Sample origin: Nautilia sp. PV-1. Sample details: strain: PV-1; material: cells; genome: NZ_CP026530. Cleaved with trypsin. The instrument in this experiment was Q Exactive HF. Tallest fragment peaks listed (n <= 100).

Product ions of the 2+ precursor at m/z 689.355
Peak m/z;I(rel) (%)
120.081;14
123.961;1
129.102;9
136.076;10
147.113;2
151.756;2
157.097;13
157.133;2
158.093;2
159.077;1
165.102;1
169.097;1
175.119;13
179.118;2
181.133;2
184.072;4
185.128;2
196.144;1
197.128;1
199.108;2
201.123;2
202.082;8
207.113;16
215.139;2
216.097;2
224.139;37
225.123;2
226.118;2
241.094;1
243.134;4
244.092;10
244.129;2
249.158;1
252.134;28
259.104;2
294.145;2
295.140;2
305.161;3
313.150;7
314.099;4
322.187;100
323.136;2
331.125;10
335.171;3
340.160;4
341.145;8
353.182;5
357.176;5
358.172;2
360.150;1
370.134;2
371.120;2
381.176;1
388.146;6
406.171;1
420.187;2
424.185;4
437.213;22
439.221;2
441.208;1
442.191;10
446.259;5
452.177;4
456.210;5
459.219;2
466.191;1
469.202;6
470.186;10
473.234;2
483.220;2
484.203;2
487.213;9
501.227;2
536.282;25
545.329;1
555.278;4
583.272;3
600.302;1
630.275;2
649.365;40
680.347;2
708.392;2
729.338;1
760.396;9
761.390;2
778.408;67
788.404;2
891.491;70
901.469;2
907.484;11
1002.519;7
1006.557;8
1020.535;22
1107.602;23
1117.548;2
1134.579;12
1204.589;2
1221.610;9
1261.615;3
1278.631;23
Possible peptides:
* VGSNELELVDFR (prob. 99%)
PTMs: none
Chemical formula: C60H96N16O21
Monoisotopic mass: 1376.6936 Da
Bond coverage: 11 of 11
Residues whose order the peaks leave open: none
Peak assignments:
120.081 Imm-F
129.102 a2
157.097 b2
158.093 y1-NH3
175.119 y1
184.072 int(SN-H2O)
202.082 int(SN)
215.139 int(EL-CO)
216.097 int(NE-CO)
225.123 int(EL-H2O)
226.118 b3-H2O
241.094 int(GSN-H2O)
243.134 int(EL)
244.092 int(NE)
244.129 b3
259.104 int(GSN)
305.161 y2-NH3
322.187 y2
331.125 int(SNE)
340.160 b4-H2O
341.145 b4-NH3
357.176 int(NEL)
358.172 b4
388.146 int(GSNE)
420.187 y3-NH3
437.213 y3
459.219 a5
469.202 b5-H2O
470.186 b5-NH3
487.213 b5
536.282 y4
583.272 b6-NH3
600.302 b6
649.365 y5
680.347 precursor-H2O(2+)
729.338 b7
760.396 y6-H2O
778.408 y6
891.491 y7
1002.519 y8-H2O
1020.535 y8
1117.548 y9-NH3
1134.579 y9
1204.589 y10-NH3
1221.610 y10
1261.615 y11-NH3
1278.631 y11